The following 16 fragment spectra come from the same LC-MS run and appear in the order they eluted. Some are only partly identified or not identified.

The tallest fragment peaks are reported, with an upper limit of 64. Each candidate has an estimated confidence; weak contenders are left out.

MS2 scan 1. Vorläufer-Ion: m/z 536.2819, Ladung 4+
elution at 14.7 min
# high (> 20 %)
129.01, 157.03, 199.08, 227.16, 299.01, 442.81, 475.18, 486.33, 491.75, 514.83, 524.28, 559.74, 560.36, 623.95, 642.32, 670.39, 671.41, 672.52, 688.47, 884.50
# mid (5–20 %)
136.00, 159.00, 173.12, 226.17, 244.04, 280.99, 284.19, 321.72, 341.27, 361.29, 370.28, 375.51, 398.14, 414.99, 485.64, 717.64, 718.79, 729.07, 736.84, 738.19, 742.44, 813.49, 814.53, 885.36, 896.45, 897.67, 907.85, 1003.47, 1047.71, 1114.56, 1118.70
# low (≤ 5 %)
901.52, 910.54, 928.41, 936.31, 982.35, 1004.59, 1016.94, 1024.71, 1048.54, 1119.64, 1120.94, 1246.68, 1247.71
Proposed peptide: LQRGGSAPEGAAYAAPR(me)GSSPK
Probability: 0.80
Peak identities:
ion	m/z
y(1)-18	129.01
imm(Y)	136.00
y(2)-18	226.17
y(2)-17	227.16
y(2)	244.04
a(3)	370.28
b(3)	398.14
y(9)(2+)	442.81
y(5)	475.18
y(15)(3+)	491.75
y(10)(2+)	524.28
y(11)(2+)	559.74
y(13)(2+)	623.95
b(7)	670.39
b(7)+i	671.41
y(14)(2+)	688.47
y(15)(2+)	736.84
y(7)	742.44
y(8)	813.49
y(8)+i	814.53
y(9)	884.50
y(9)+i	885.36
b(9)	896.45
b(10)-17	936.31
b(11)	1024.71
y(10)	1047.71
y(10)+i	1048.54
y(11)	1118.70
y(11)+i	1119.64
y(13)	1246.68
y(13)+i	1247.71

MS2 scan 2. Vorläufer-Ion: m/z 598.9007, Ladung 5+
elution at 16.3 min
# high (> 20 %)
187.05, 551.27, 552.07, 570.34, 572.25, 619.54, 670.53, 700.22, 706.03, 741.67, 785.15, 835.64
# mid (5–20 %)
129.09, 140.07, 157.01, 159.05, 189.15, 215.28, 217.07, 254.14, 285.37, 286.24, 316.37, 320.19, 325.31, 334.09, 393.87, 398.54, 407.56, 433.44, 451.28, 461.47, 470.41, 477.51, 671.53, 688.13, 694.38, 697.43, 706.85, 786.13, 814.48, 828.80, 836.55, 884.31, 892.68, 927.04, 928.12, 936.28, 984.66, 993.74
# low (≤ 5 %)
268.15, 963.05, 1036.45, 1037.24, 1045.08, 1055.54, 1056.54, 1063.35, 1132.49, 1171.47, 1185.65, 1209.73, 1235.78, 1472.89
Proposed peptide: QRPTSPFSTDSNTSAAQNQSQRPRPTK as its M+3 isotope
Probability: 0.98
Peak identities:
ion	m/z
y(1)-18	129.09
b(2)-17	268.15
b(6)-18(2+)	325.31
b(6)(2+)	334.09
b(8)(2+)	451.28
b(5)	570.34
y(11)(2+)	670.53
y(12)(2+)	706.03
y(13)(2+)	741.67
y(14)(2+)	785.15
b(7)	814.48
y(15)(2+)	835.64
y(16)(2+)	892.68
y(17)-18(2+)	927.04
y(17)(2+)	936.28
y(18)(2+)	993.74

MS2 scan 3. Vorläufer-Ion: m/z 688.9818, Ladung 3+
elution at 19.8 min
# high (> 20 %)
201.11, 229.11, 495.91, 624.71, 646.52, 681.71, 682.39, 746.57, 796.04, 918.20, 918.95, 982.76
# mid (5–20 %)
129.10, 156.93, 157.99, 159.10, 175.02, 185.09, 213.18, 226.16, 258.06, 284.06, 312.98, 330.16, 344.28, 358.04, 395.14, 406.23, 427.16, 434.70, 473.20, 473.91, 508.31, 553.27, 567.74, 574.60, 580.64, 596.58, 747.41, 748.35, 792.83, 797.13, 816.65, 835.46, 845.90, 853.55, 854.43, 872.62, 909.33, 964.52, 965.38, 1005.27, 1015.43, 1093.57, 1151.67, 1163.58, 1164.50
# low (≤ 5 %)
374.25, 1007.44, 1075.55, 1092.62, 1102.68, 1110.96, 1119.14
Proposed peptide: VEEDVEAGEDSGVSRQNSR as its M+2 isotope
Probability: 0.99
Peak identities:
ion	m/z
y(1)	175.02
a(2)	201.11
b(2)	229.11
a(3)	330.16
b(3)	358.04
y(6)(2+)	374.25
b(4)	473.20
y(9)(2+)	495.91
y(10)(2+)	553.27
b(11)(2+)	580.64
y(12)(2+)	646.52
y(13)(2+)	681.71
y(14)(2+)	746.57
y(15)(2+)	796.04
b(16)-18(2+)	835.46
y(16)(2+)	853.55
y(17)(2+)	918.20
y(18)(2+)	982.76

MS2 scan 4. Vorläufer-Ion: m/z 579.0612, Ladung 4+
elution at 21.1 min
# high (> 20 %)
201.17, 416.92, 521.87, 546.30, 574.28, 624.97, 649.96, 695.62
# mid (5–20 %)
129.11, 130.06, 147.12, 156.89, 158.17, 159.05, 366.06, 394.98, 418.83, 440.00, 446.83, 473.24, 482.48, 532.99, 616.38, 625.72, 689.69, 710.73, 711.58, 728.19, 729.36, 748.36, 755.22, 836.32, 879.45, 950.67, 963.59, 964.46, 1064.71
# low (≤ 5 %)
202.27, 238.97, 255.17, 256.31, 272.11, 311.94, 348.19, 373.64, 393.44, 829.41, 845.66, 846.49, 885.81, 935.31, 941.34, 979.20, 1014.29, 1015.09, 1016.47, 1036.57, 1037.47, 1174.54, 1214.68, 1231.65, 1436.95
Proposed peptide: DLHTRPATATPSAGRAPTPAAPR as its M+1 isotope
Probability: 0.90
Peak identities:
ion	m/z
y(1)-17	158.17
a(2)	201.17
y(2)-17	255.17
y(5)(2+)	256.31
y(2)	272.11
b(3)-18	348.19
b(3)	366.06
y(13)(3+) or b(12)(3+)	416.92
b(8)(2+)	446.83
b(9)-18(2+)	473.24
b(9)(2+)	482.48
y(11)(2+) or b(10)(2+)	532.99
prec-18(4+)	574.28
y(13)(2+) or b(12)(2+)	624.97
y(20)(3+)	649.96
y(21)(3+)	695.62
y(15)(2+)	710.73
y(18)(2+)	845.66
b(9)	963.59
a(10)	1036.57

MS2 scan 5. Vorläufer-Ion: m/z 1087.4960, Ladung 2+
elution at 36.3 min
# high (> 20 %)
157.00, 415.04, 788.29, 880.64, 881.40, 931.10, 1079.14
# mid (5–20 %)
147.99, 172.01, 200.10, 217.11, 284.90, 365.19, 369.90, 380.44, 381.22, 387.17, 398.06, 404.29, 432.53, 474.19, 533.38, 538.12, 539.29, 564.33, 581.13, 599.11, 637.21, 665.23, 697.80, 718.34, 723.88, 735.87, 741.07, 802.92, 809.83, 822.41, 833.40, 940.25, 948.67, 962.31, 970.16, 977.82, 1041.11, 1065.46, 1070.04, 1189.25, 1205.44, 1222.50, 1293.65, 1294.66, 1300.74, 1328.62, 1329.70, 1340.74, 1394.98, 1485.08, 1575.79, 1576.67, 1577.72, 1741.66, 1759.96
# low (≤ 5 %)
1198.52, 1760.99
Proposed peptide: AQNTPSPGQAQ(deam)ADSSSLEQEK
Probability: 0.70
Peak identities:
ion	m/z
a(2)	172.01
b(2)	200.10
a(4) or y(3)-17	387.17
b(4)-17	398.06
y(3)	404.29
b(4)	415.04
y(4)	533.38
b(6)-18	581.13
b(6)	599.11
y(15)(2+)	788.29
y(17)(2+)	880.64
b(9)	881.40
y(18)(2+)	931.10
y(11)-17	1205.44
y(11)	1222.50
y(12)	1293.65
y(12)+i	1294.66
y(15)	1575.79
y(15)+i	1576.67
y(17)-18	1741.66
y(17)	1759.96
y(17)+i	1760.99

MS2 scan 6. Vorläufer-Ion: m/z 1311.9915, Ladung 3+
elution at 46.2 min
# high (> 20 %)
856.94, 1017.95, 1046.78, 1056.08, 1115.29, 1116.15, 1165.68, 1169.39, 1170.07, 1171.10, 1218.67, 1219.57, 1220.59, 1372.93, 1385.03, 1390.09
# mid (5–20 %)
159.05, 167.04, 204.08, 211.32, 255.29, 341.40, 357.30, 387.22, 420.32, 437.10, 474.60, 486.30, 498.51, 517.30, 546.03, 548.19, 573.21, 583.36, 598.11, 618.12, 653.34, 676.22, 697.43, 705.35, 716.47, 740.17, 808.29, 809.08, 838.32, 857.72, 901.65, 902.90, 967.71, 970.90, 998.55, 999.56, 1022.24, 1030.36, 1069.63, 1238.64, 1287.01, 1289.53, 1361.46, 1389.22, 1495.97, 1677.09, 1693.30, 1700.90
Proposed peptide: GNYNRAPQQQPPPQQPPPPQPPPQQPPPPPSYSPAR as its M+1 isotope
Probability: 0.85
Peak identities:
ion	m/z
b(7)(2+)	387.22
y(9)(2+)	486.30
y(11)(2+)	583.36
b(6) or b(12)(2+)	676.22
y(16)(2+)	856.94
b(16)(2+) or b(8)	901.65
b(18)(2+)	998.55
y(19)(2+)	1017.95
y(21)(2+)	1115.29
y(11)	1165.68
y(22)-18(2+)	1170.07
b(25)(2+)	1385.03

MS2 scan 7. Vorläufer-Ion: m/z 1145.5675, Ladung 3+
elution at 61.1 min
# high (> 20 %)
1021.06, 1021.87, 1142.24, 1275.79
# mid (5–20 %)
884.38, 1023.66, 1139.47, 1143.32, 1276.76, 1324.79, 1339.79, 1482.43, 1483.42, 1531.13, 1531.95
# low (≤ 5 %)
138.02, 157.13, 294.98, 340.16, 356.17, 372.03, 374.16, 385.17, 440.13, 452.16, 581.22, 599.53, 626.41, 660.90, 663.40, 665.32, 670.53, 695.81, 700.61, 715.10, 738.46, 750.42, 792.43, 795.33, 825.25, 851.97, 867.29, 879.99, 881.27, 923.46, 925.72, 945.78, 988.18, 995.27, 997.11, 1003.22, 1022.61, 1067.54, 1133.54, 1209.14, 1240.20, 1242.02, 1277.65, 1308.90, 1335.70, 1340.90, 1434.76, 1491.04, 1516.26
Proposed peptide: QSGTPPGMGAPGIPGASIVGGAGGREPSTTSGGGQLNR as its M+1 isotope
Probability: 0.60
Peak identities:
ion	m/z
b(4)	374.16
y(3)-17	385.17
y(6)-18	626.41
b(8)-18	738.46
b(9)-18	795.33
y(19)(2+)	879.99
b(10)	884.38
b(24)(2+)	988.18
y(34)(3+)	1021.06
prec-18(3+)	1139.47
y(25)(2+)	1142.24
y(28)(2+)	1275.79
y(30)(2+)	1339.79
y(33)(2+)	1482.43
y(34)(2+)	1531.13

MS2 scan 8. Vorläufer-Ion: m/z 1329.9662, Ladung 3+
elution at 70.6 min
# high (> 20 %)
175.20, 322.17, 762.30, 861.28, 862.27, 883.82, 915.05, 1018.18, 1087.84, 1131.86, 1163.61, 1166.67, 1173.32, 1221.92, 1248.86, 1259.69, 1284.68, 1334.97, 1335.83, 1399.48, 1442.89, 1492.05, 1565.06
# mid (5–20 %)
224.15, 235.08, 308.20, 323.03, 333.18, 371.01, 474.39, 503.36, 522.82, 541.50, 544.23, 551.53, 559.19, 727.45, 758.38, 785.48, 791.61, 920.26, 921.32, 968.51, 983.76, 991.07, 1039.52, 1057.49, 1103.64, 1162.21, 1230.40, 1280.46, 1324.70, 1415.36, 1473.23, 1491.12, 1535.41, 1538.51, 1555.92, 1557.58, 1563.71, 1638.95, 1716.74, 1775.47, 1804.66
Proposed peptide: VDGVADGFTGSGQQTGTSVEQTVIAQ(deam)SQHHQQFLDASR
Probability: 0.30
Not ruled out: VDGVADGFTGSGQQTGTSVEQ(deam)TVIAQSQHHQQFLDASR, probability 0.15; VDGVADGFTGSGQQTGTSVEQTVIAQSQHHQ(deam)QFLDASR, probability 0.10; VDGVADGFTGSGQQTGTSVEQTVIAQSQ(deam)HHQQFLDASR, probability 0.10
Peak identities for the leading candidate:
ion	m/z
y(1)	175.20
y(3)	333.18
b(4)	371.01
y(5)-17	544.23
y(9)(2+)	551.53
y(12)(2+)	727.45
y(20)(2+)	1162.21
a(13)	1163.61
b(13)-18	1173.32
y(23)(2+)	1284.68
y(24)(2+)	1334.97
y(25)(2+)	1399.48
y(27)(2+)	1492.05
y(28)(2+)	1535.41
y(29)(2+)	1563.71
y(32)(2+)	1716.74

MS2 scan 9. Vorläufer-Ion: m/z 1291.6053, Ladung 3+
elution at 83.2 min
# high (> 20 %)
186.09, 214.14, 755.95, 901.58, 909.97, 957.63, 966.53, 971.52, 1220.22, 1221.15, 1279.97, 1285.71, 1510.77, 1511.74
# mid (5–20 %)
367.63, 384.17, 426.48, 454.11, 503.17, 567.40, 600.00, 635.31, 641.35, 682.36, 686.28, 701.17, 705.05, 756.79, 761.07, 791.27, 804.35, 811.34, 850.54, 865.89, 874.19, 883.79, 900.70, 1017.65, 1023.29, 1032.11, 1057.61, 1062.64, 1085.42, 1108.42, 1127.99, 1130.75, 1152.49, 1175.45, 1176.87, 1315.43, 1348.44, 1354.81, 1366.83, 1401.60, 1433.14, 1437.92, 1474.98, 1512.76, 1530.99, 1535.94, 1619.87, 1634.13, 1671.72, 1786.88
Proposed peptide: NVSTESGENEEKSEVQAIIESTPELDMDKDLSGYK as its M+1 isotope
Probability: 0.90
Peak identities:
ion	m/z
a(2)	186.09
b(2)	214.14
b(4)-18	384.17
y(4)	454.11
y(5)	567.40
y(6)	682.36
y(13)(2+)	755.95
b(14)(2+)	761.07
b(8)	804.35
b(17)(2+)	909.97
b(18)-18(2+)	957.63
b(18)(2+)	966.53
b(19)(2+)	1023.29
y(21)(2+)	1176.87
y(13)	1510.77
y(13)+i	1511.74
b(15)	1619.87
y(30)(2+)	1671.72

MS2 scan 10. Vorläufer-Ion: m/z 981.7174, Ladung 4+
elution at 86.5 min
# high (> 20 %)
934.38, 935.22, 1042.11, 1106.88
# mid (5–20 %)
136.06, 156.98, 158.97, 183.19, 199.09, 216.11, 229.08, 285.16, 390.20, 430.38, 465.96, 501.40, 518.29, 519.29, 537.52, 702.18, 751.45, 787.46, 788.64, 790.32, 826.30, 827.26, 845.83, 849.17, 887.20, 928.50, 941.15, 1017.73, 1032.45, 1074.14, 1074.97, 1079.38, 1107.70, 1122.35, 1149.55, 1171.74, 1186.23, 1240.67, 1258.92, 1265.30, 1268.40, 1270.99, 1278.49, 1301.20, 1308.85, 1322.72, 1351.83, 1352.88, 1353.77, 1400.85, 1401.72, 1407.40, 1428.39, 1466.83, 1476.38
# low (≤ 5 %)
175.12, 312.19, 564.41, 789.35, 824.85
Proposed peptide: SQMEEPPPPEPPAGPSEAEEQLQGEVEQLHKELER as its M+2 isotope
Probability: 0.45
Peak identities:
ion	m/z
y(1)-18	156.98
y(1)	175.12
b(2)-17	199.09
b(2)	216.11
b(6)	702.18
y(25)(3+)	934.38
y(28)(3+)	1042.11
y(18)-18(2+) or y(29)(3+)	1074.14
y(30)(3+)	1106.88
b(10)	1122.35
y(31)(3+)	1149.55
y(22)(2+)	1268.40
y(25)(2+)	1400.85
y(12)	1466.83

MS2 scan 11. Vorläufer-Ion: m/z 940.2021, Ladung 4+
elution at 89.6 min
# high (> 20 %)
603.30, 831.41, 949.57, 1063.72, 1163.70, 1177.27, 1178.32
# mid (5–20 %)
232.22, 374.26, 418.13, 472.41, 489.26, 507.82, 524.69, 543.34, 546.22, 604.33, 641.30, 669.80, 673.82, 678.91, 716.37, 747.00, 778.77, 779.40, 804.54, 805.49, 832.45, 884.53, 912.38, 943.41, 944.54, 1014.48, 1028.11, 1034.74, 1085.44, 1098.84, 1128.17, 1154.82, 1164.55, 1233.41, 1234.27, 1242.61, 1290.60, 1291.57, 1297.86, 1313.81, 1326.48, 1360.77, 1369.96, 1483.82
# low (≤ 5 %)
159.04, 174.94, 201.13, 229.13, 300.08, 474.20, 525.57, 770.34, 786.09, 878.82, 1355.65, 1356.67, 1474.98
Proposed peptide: RRPHSLSITPEAFDSDEELGDILEEDDSLAWGR as its M+2 isotope
Probability: 0.90
Peak identities:
ion	m/z
imm(W)	159.04
y(1)	174.94
y(2)	232.22
b(6)(2+)	374.26
y(3)	418.13
b(8)(2+)	474.20
y(4)	489.26
y(7) or b(14)(2+)	804.54
b(18)(2+)	1034.74
b(21)(2+) or y(10)	1177.27
b(22)(2+) or y(22)-17(2+)	1233.41
y(11)	1290.60
y(11)+i	1291.57

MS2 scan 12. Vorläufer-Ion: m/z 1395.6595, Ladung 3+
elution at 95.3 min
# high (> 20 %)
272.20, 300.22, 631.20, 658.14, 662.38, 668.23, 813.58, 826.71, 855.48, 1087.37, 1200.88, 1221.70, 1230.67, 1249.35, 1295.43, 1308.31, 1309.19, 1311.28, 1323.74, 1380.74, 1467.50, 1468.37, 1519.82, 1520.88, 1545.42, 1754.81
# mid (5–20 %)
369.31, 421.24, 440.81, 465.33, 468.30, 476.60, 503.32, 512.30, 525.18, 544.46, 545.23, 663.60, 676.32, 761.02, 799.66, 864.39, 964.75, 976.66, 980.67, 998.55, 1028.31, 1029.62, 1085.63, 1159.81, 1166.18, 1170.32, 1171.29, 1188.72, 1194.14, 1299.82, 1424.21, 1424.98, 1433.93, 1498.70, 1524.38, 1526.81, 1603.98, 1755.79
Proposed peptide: WLFTGAPSSM(ox)GVSSPSDMGVDMEATTPLGTQVAPTPTMRR as its M+2 isotope
Probability: 0.55
Not ruled out: WLFTGAPSSM(ox)GVSSPSDMGVDMEATTPLGTQ(deam)VAPTPTMRR as its M+1 isotope, probability 0.35
Peak identities for the leading candidate:
ion	m/z
a(2)	272.20
b(2)	300.22
y(12)(2+)	658.14
b(6)	676.32
y(15)(2+)	813.58
y(19)(2+)	1029.62
y(20)(2+)	1087.37
y(23)-18(2+)	1221.70
y(23)(2+)	1230.67
y(38)(3+)	1295.43
y(28)(2+)	1467.50
y(30)(2+)	1545.42
y(34)(2+)	1754.81

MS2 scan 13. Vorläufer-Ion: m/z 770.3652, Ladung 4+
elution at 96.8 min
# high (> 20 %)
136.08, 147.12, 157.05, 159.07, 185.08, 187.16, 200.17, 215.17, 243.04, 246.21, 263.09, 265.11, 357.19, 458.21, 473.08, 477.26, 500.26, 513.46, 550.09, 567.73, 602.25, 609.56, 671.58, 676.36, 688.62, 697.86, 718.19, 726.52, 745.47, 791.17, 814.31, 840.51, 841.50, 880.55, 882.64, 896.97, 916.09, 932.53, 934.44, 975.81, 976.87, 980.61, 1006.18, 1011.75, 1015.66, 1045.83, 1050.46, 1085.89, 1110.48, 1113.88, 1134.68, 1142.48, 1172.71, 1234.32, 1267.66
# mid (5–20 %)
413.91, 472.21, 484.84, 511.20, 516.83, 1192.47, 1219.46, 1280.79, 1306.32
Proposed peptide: LEQEFTECFSAIVEGDSFEEIYHKVK as its M+1 isotope
Probability: 0.99
Peak identities:
ion	m/z
imm(Y)	136.08
y(1)	147.12
a(2)	215.17
b(2)	243.04
y(2)	246.21
y(3)-17	357.19
b(4)	500.26
y(4)	511.20
y(12)(2+)	726.52
y(13)(2+)	791.17
b(14)(2+)	814.31
y(14)(2+)	840.51
y(15)(2+)	896.97
y(16)(2+)	932.53
b(8)	980.61
y(8)	1045.83
b(9)-17	1110.48
b(11)-18	1267.66
y(22)-18(2+)	1280.79

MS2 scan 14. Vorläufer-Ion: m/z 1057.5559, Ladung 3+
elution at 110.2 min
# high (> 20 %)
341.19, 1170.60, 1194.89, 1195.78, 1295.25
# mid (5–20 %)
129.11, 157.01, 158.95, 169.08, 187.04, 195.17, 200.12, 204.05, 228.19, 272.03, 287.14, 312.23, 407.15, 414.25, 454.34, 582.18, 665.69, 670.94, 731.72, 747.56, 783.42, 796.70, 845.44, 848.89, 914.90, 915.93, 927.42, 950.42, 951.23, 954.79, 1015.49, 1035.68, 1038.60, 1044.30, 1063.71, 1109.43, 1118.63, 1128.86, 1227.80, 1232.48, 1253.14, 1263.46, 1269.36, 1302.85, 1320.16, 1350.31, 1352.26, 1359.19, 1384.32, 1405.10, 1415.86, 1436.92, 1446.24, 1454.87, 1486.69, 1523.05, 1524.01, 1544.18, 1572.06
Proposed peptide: NLLIQSIPGFWGQAFQN(deam)HPQLSAFLNTK
Probability: 0.35
Not ruled out: NLLIQSIPGFWGQAFQ(deam)NHPQLSAFLNTK, probability 0.20; NLLIQSIPGFWGQ(deam)AFQNHPQLSAFLNTK, probability 0.10; NLLIQSIPGFWGQAFQNHPQLSAFLNTK as its M+1 isotope, probability 0.10
Peak identities for the leading candidate:
ion	m/z
y(1)-18	129.11
imm(W)	158.95
a(2)	200.12
b(2)	228.19
b(3)	341.19
b(4)	454.34
b(5)	582.18
y(18)-18(2+)	1035.68
y(10)	1118.63
y(21)(2+)	1194.89
y(23)(2+)	1295.25
y(24)-18(2+)	1350.31
y(24)(2+)	1359.19
b(25)(2+)	1405.10
y(25)(2+)	1415.86
b(13)	1454.87

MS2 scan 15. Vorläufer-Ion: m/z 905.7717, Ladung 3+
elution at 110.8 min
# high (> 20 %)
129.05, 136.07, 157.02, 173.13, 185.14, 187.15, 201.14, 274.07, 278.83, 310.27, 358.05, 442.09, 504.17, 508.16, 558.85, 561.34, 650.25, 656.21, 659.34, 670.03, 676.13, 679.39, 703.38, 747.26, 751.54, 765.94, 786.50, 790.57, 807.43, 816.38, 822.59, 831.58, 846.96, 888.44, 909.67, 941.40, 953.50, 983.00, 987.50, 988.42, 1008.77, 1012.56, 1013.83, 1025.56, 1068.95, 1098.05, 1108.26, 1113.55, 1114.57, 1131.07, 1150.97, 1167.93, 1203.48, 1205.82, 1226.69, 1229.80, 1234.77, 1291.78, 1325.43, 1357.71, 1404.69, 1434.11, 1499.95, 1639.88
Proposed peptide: GRLFAFDSEGNYMLTCSATGGLIYK as its M+1 isotope
Probability: 0.90
Peak identities:
ion	m/z
imm(Y)	136.07
y(2)	310.27
y(6)	650.25
y(13)(2+) or b(12)(2+)	679.39
y(7)	751.54
b(7)-17	790.57
b(7)	807.43
y(8)	822.59
y(9)	909.67
y(10)	1012.56
y(11)	1113.55
b(23)(2+)	1203.48
y(12)	1226.69
y(13)	1357.71

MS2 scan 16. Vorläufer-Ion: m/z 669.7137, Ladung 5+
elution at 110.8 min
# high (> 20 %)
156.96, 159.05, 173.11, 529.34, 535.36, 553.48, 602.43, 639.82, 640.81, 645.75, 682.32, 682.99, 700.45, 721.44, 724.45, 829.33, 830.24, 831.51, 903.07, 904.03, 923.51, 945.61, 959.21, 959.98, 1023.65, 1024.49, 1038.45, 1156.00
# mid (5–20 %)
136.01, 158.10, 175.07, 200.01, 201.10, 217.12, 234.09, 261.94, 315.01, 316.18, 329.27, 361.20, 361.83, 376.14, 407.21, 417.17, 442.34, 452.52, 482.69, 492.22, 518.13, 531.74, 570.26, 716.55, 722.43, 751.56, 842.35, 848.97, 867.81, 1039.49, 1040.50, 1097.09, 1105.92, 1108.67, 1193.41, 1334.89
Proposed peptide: VGHGDDNHADADRSPIFLQFIDCVWQMTR as its M+1 isotope
Probability: 0.98
Peak identities:
ion	m/z
b(2)	156.96
imm(W)	159.05
y(1)	175.07
y(5)(2+)	361.20
y(3)	407.21
b(9)(2+)	452.52
y(4)	535.36
b(16)(3+)	553.48
b(17)(3+)	602.43
b(19)(3+)	682.99
y(5)	721.44
y(5)+i	722.43
b(14)(2+)	724.45
b(16)(2+)	829.33
b(23)(3+)	842.35
b(17)(2+)	903.07
y(7)	923.51
b(19)(2+)	1023.65
y(8)	1038.45
y(8)+i	1039.49
b(20)(2+)	1097.09

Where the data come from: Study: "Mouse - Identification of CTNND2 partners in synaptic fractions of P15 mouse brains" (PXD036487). The sample was obtained from Mus musculus. Recorded for this sample: strain: Swiss; material: brain synaptic membrane fraction; time: postnatal day 15. Protease for the digest: trypsin. Acquired on Orbitrap Fusion with HCD. Low-resolution MS/MS; allow 0.5 m/z on fragment masses.